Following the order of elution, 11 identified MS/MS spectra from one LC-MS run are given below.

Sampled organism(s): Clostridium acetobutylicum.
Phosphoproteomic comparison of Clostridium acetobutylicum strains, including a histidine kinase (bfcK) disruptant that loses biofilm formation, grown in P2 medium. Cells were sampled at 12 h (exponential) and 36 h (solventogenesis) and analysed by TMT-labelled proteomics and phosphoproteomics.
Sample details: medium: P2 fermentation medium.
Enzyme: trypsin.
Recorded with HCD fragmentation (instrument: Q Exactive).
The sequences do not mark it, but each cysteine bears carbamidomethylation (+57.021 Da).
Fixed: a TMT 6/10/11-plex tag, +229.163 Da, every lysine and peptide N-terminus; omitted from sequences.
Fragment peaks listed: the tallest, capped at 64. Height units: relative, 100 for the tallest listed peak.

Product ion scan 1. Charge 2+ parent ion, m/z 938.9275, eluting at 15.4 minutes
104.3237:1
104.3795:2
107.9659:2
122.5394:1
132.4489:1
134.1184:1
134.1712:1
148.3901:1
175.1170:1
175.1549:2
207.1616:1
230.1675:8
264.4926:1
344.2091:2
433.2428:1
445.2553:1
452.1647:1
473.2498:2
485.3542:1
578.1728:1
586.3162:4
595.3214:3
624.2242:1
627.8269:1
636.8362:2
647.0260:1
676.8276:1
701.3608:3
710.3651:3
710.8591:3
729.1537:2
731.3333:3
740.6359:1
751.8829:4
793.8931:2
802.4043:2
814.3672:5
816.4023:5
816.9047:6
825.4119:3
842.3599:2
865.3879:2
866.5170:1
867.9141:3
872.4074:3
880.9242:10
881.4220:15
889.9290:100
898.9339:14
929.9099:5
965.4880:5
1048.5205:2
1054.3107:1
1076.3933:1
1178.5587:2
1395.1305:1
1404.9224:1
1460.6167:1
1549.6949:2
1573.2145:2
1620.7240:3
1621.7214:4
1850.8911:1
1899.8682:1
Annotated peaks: y6 at 965.4880, b1 at 344.2091, b2 at 473.2498, b4 at 731.3333, b10 2+ at 865.3879, y7-H3PO4 at 1048.5205, b5-H3PO4 at 814.3672, b6-H3PO4 2+ at 586.3162, b7-H3PO4 2+ at 636.8362, b7-H2O 2+ at 676.8276, b8-H3PO4 2+ at 701.3608, b9-H3PO4 2+ at 751.8829, b10-H3PO4 2+ at 816.4023, a2 at 445.2553, precursor-H3PO4 2+ at 889.9290, precursor-H2O 2+ at 929.9099, intact tag at 230.1675, b10-H3PO4 2+ isotope at 816.9047
Rank 1: NEEET(ph)KTETEE
Est. probability: 0.98
Also possible: nothing close
Modifications: phosphorylation on T5 | Elemental formula: C68[13C]8H124N15[15N]2O35P | Share of listed intensity explained: 58% | Taxon: Clostridium acetobutylicum

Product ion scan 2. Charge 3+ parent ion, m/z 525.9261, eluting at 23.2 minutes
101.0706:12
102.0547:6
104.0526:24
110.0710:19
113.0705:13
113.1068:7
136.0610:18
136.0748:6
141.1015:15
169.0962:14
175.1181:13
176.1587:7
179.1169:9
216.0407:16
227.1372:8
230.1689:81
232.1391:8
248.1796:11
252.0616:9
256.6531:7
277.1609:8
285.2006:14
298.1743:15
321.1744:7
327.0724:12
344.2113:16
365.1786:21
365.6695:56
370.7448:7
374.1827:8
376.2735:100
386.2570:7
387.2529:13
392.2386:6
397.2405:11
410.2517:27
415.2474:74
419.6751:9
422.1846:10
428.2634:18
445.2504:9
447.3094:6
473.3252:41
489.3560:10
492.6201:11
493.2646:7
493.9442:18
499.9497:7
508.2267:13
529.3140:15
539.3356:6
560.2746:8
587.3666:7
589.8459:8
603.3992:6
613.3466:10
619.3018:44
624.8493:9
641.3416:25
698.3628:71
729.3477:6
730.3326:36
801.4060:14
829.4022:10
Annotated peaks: y1 at 376.2735, y2 at 619.3018, y3 2+ at 374.1827, b1 at 344.2113, b2 at 415.2474, b4 at 641.3416, b5 at 698.3628, b6 at 829.4022, y3-H2O at 729.3477, y3-NH3 at 730.3326, y3-NH3 2+ at 365.6695, b2-H2O at 397.2405, a2 at 387.2529, a4 at 613.3466, a6 at 801.4060, precursor-H3PO4 3+ at 493.2646, internal AP-CO at 141.1015, internal AP at 169.0962, Q immonium at 101.0706, E immonium at 102.0547, M immonium at 104.0526, Y immonium at 136.0748, Y(ph) immonium at 216.0407, intact tag at 230.1689
Rank 1: NAPEGMQY(ph)K
Est. probability: 0.99
Also possible: nothing close
Modifications: phosphorylation on Y8 | Elemental formula: C60[13C]8H109N14[15N]2O22PS | Share of listed intensity explained: 59% | Taxon: Clostridium acetobutylicum

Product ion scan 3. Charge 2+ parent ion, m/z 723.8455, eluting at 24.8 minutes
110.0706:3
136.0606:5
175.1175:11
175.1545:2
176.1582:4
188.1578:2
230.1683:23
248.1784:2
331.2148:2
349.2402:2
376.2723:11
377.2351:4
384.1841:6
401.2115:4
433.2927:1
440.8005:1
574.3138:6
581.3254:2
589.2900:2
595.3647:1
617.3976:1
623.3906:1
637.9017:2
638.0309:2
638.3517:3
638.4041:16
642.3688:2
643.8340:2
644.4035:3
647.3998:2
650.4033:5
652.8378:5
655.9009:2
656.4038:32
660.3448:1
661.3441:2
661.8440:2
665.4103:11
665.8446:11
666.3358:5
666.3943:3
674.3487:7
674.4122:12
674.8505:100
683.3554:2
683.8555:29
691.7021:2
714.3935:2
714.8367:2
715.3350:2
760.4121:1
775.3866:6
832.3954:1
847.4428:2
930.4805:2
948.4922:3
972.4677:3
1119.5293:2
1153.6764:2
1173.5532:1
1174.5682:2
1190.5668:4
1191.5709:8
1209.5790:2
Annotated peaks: y1 at 175.1175, y3 at 401.2115, y5 at 589.2900, y7 at 775.3866, b1 at 377.2351, y3-NH3 at 384.1841, y10-H3PO4 at 972.4677, b4-H3PO4 at 574.3138, b5-H3PO4 at 661.3441, b6-H3PO4 at 760.4121, b7-H3PO4 at 847.4428, b8-H3PO4 at 948.4922, a1 at 349.2402, precursor-H3PO4 2+ at 674.8505, precursor-H2O 2+ at 714.8367, intact tag at 230.1683, precursor-H2O 2+ isotope at 715.3350
Rank 1: FGGT(ph)SVSTPER
Est. probability: 0.98
Also possible: nothing close
Modifications: phosphorylation on T4 | Elemental formula: C56[13C]4H97N15[15N]O23P | Share of listed intensity explained: 44% | Taxon: Clostridium acetobutylicum

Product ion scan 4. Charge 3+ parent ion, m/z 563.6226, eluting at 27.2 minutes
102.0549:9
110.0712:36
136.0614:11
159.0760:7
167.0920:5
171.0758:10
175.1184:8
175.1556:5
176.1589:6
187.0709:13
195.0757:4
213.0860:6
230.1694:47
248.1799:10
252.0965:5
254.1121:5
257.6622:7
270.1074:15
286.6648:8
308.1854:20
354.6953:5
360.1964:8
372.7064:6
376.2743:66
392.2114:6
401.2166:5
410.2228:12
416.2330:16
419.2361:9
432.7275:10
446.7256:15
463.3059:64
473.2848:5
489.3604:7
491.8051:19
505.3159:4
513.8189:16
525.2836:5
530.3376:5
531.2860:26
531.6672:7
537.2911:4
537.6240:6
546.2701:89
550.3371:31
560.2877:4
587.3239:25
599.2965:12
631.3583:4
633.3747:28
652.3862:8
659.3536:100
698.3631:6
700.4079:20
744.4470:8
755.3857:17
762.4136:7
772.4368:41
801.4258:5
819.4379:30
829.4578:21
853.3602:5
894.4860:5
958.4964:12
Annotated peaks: y1 at 376.2743, y2 at 463.3059, y3 at 550.3371, b3 at 546.2701, b4 at 659.3536, b5 at 772.4368, b6 at 829.4578, b7 at 958.4964, y4-H3PO4 at 633.3747, y5-H3PO4 at 762.4136, y6-H3PO4 at 819.4379, y6-H3PO4 2+ at 410.2228, a4 at 631.3583, a5 at 744.4470, internal GE-CO at 159.0760, internal GE at 187.0709, E immonium at 102.0549, intact tag at 230.1694
Rank 1: NSDLIGET(ph)SSK
Est. probability: 0.90
Also possible: NSDLIGETS(ph)SK (prob. 0.05)
These differ only in where the modification sits.
Modifications: phosphorylation on T8 | Elemental formula: C62[13C]8H120N15[15N]2O28P | Share of listed intensity explained: 56% | Taxon: Clostridium acetobutylicum

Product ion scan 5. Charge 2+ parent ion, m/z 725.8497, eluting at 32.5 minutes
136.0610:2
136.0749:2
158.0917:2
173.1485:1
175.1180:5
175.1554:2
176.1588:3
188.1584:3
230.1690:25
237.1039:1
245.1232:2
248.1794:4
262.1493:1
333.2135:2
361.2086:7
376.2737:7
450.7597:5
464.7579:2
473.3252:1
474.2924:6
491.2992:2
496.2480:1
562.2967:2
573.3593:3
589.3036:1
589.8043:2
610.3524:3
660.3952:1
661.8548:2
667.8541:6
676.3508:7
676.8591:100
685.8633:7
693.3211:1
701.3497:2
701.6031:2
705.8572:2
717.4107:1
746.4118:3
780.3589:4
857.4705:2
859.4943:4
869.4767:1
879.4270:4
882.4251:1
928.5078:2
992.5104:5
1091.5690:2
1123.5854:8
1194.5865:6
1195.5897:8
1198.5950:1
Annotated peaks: y1 at 175.1180, y2 at 262.1493, y4 at 496.2480, b1 at 361.2086, b2 at 474.2924, b3 at 573.3593, b4 at 660.3952, b5 at 717.4107, y1-NH3 at 158.0917, y2-NH3 at 245.1232, y7-H3PO4 at 693.3211, y8-H3PO4 at 780.3589, y9-H3PO4 at 879.4270, y10-H3PO4 at 992.5104, b7-H3PO4 at 857.4705, b8-H3PO4 at 928.5078, b9-H3PO4 at 1091.5690, a1 at 333.2135, precursor-H3PO4 2+ at 676.8591, Y immonium at 136.0749, intact tag at 230.1690
Rank 1: MIVSGAS(ph)AYSR
Est. probability: 0.99
Also possible: nothing close
Modifications: phosphorylation on S7 | Elemental formula: C56[13C]4H101N15[15N]O21PS | Share of listed intensity explained: 65% | Taxon: Clostridium acetobutylicum

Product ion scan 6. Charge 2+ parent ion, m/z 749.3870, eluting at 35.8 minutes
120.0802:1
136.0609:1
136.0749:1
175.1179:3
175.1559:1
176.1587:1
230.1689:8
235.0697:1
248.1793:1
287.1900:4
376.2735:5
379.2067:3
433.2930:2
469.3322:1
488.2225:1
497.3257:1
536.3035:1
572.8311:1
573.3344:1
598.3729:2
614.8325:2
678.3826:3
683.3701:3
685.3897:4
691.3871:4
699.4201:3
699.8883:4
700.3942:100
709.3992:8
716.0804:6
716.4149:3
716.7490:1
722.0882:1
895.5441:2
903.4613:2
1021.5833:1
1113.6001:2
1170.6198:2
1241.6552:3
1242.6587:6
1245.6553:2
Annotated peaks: y1 at 175.1179, y3 at 379.2067, b1 at 287.1900, b3 at 497.3257, b4 at 598.3729, b5 at 699.4201, b7 at 895.5441, y9-H3PO4 at 903.4613, y11-H3PO4 at 1113.6001, b9-H3PO4 at 1021.5833, a3 at 469.3322, precursor-H3PO4 2+ at 700.3942, F immonium at 120.0802, intact tag at 230.1689
Rank 1: GPITTPVGS(ph)GFR
Est. probability: 0.98
Also possible: nothing close
Modifications: phosphorylation on S9 | Elemental formula: C61[13C]4H106N16[15N]O21P | Share of listed intensity explained: 66% | Taxon: Clostridium acetobutylicum

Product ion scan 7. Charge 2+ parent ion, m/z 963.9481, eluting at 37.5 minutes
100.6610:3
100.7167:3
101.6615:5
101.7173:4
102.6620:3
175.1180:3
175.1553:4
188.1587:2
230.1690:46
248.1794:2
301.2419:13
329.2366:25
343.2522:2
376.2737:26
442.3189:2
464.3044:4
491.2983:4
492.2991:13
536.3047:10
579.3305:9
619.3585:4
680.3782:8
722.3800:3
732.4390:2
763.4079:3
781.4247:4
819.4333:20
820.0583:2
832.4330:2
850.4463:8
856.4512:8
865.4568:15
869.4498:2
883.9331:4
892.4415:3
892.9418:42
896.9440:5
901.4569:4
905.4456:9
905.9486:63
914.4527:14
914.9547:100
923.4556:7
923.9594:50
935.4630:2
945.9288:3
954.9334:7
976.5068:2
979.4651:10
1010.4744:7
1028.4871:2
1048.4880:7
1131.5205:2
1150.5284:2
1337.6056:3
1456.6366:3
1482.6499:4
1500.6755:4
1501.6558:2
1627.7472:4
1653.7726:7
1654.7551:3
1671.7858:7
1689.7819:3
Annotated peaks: y1 at 376.2737, y2 at 536.3047, y3 at 722.3800, y4 at 819.4333, y5 at 979.4651, b1 at 329.2366, b2 at 492.2991, b3 at 579.3305, b4 at 680.3782, b5 at 781.4247, y6-H3PO4 at 1048.4880, y9-H3PO4 at 1337.6056, y10-H3PO4 at 1500.6755, b5-H2O at 763.4079, b6-H3PO4 at 850.4463, b7-H3PO4 at 1010.4744, a1 at 301.2419, a2 at 464.3044, precursor-H3PO4 2+ at 914.9547, precursor-H2O 2+ at 954.9334, intact tag at 230.1690
Rank 1: VYSTTS(ph)CPWCK
Est. probability: 0.98
Also possible: nothing close
Modifications: phosphorylation on S6 | Elemental formula: C76[13C]8H130N17[15N]2O26PS2 | Share of listed intensity explained: 51% | Taxon: Clostridium acetobutylicum

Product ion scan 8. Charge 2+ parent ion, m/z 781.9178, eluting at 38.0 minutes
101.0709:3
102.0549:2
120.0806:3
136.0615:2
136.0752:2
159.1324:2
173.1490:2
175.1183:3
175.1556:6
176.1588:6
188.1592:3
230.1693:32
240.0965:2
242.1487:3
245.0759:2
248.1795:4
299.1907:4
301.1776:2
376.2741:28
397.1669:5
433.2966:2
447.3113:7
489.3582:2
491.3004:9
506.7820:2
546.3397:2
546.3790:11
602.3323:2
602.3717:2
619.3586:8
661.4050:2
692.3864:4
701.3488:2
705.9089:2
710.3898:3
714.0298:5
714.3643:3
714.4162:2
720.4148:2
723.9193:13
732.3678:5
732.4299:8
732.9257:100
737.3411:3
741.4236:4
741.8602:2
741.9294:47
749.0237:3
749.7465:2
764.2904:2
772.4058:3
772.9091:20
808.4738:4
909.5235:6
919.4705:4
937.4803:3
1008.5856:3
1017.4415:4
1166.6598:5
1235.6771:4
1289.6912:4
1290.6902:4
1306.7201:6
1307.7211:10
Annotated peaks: y1 at 376.2741, y2 at 447.3113, y3 at 546.3790, y4 at 661.4050, y5 at 808.4738, y6 at 909.5235, y7 at 1008.5856, y9 at 1166.6598, b1 at 397.1669, b7 at 1017.4415, b5-H2O at 737.3411, b7-H3PO4 at 919.4705, precursor-H3PO4 2+ at 732.9257, precursor-H2O 2+ at 772.9091, F immonium at 120.0806, intact tag at 230.1693
Rank 1: S(ph)GTVTFDVAK
Est. probability: 0.99
Also possible: nothing close
Modifications: phosphorylation on S1 | Elemental formula: C61[13C]8H114N13[15N]2O23P | Share of listed intensity explained: 52% | Taxon: Clostridium acetobutylicum

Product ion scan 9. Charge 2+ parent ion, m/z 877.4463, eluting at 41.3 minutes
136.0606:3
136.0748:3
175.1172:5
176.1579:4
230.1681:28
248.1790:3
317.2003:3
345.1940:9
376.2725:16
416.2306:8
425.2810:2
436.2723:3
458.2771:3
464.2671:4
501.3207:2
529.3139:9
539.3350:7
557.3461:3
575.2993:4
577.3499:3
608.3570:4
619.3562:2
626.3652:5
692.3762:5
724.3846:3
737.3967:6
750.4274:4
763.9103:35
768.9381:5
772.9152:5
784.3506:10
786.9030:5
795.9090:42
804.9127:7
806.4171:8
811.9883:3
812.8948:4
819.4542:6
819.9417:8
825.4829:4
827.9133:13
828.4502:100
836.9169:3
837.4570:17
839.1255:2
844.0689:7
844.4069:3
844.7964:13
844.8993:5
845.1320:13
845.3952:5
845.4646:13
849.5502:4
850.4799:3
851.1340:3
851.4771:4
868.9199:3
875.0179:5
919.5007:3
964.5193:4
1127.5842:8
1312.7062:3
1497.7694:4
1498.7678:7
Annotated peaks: y1 at 376.2725, y2 at 539.3350, b1 at 345.1940, b2 at 416.2306, b3 at 529.3139, b4 at 692.3762, b5 at 806.4171, b6 at 919.5007, y3-H3PO4 at 608.3570, y4-H3PO4 at 737.3967, y5-H3PO4 at 850.4799, y6-H3PO4 at 964.5193, y7-H3PO4 at 1127.5842, a1 at 317.2003, a3 at 501.3207, precursor-H3PO4 2+ at 828.4502, precursor-NH3 2+ at 868.9199, Y immonium at 136.0748, intact tag at 230.1681
Rank 1: DAIYNIES(ph)YK
Est. probability: 0.99
Also possible: nothing close
Modifications: phosphorylation on S8 | Elemental formula: C71[13C]8H123N14[15N]2O26P | Share of listed intensity explained: 42% | Taxon: Clostridium acetobutylicum

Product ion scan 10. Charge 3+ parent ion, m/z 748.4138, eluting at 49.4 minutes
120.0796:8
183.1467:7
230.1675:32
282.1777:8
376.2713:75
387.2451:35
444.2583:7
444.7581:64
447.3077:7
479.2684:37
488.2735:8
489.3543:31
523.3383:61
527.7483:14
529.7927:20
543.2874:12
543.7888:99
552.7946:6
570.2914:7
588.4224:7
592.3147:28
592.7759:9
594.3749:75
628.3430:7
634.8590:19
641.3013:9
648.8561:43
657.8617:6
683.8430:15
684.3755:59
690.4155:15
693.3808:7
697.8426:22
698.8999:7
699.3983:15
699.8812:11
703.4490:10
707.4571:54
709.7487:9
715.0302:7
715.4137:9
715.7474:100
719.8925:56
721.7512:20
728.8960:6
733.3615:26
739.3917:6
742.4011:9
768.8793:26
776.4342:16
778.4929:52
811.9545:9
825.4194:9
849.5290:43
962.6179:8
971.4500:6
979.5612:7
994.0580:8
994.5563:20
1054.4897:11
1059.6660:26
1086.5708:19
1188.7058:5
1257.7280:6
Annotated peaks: y1 at 376.2713, y2 at 523.3383, y3 at 594.3749, y4 at 707.4571, y5 at 778.4929, y6 at 849.5290, y7 at 962.6179, y8 at 1059.6660, y9 at 1188.7058, b3 2+ at 387.2451, b4 2+ at 444.7581, b6 2+ at 592.7759, b7 2+ at 641.3013, b8 2+ at 697.8426, b9 2+ at 733.3615, b10 2+ at 768.8793, b11 2+ at 825.4194, y10-H3PO4 at 1257.7280, b5-H3PO4 2+ at 479.2684, b6-H3PO4 at 1086.5708, b6-H3PO4 2+ at 543.7888, b7-H3PO4 2+ at 592.3147, b8-H3PO4 2+ at 648.8561, b9-H3PO4 2+ at 684.3755, b10-H3PO4 2+ at 719.8925, b11-H3PO4 2+ at 776.4342, b12-H3PO4 2+ at 811.9545, precursor-H3PO4 3+ at 715.7474, precursor-H2O 3+ at 742.4011, internal PLA at 282.1777, F immonium at 120.0796, intact tag at 230.1675
Rank 1: KADDS(ph)EPLAALAFK
Est. probability: 0.99
Also possible: nothing close
Modifications: phosphorylation on S5 | Elemental formula: C90[13C]12H167N19[15N]3O31P | Share of listed intensity explained: 77% | Taxon: Clostridium acetobutylicum

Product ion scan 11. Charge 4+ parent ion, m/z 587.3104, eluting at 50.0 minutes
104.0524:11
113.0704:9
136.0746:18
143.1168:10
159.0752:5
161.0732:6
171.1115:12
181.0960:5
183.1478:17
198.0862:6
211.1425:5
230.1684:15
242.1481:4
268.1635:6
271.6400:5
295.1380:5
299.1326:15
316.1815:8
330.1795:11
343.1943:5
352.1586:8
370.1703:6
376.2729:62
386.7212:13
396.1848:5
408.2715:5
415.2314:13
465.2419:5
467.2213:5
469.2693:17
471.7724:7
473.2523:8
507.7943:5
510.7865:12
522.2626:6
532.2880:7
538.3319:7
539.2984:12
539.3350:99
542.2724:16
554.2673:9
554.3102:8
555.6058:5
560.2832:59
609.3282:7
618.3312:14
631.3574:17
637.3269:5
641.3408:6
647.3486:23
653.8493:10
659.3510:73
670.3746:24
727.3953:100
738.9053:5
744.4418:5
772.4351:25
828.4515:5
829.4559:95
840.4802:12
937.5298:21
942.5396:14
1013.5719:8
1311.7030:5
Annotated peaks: y1 at 376.2729, y2 at 539.3350, y3 at 670.3746, y4 at 727.3953, y5 at 840.4802, y6 at 937.5298, y6 2+ at 469.2693, b2 at 473.2523, b3 at 560.2832, b4 at 659.3510, b5 at 772.4351, b6 at 829.4559, b7 at 942.5396, b8 at 1013.5719, y7-H3PO4 2+ at 510.7865, y8-H3PO4 2+ at 539.2984, y10-H3PO4 2+ at 618.3312, y11-H3PO4 2+ at 653.8493, y13-H3PO4 2+ at 738.9053, b3-H2O at 542.2724, b4-H2O at 641.3408, b12-H3PO4 at 1311.7030, a3 at 532.2880, a4 at 631.3574, a5 at 744.4418, internal LG-CO at 143.1168, internal TG at 159.0752, internal LG at 171.1115, internal PL-CO at 183.1478, internal PL at 211.1425, internal GLA at 242.1481, internal PLG at 268.1635, internal GLAT at 343.1943, M immonium at 104.0524, Y immonium at 136.0746, intact tag at 230.1684
Rank 1: ENSVLGLATGGT(ph)PLGMYK
Est. probability: 0.95
Also possible: nothing close
Modifications: phosphorylation on T12 | Elemental formula: C95[13C]8H171N22[15N]2O33PS | Share of listed intensity explained: 79% | Taxon: Clostridium acetobutylicum